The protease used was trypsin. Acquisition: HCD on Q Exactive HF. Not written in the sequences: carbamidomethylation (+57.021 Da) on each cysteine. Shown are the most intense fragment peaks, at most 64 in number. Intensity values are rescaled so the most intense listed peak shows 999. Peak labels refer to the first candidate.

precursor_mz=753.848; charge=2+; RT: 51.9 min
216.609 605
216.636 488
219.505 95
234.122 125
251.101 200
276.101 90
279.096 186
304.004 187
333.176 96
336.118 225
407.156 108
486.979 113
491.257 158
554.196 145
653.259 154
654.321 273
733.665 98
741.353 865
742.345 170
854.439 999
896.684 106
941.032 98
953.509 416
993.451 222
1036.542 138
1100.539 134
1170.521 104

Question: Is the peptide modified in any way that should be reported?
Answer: Yes, this peptide has oxidation on M5.

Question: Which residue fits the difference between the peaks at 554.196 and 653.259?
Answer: With a residue mass of 99.068, valine (V) matches the gap of 99.063.

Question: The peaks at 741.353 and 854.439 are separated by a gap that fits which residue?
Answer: It works out to 113.086, which fits leucine or isoleucine (L/I) (residue mass 113.084).

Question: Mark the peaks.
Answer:
491.257: y5
654.321: y6 +Y
741.353: y7 +S
854.439: y8 +I
953.509: y9 +V
1100.539: y10 +M(ox)
279.096: b2 +DY
336.118: b3 +G
407.156: b4 +A
554.196: b5 +M(ox)
653.259: b6 +V
1036.542: y10-CH4SO
251.101: a2
276.101: int GAM(ox)

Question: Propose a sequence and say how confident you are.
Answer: DYGAM(ox)VISYGSTAR 0.99

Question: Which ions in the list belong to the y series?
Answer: y5, y6, y7, y8, y9 and y10.

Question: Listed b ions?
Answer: b2, b3, b4, b5 and b6.

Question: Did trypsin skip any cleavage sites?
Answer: No.

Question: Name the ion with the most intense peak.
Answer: At m/z 854.439 the ion is y8, which denotes the last 8 residues (ISYGSTAR), charge 1+.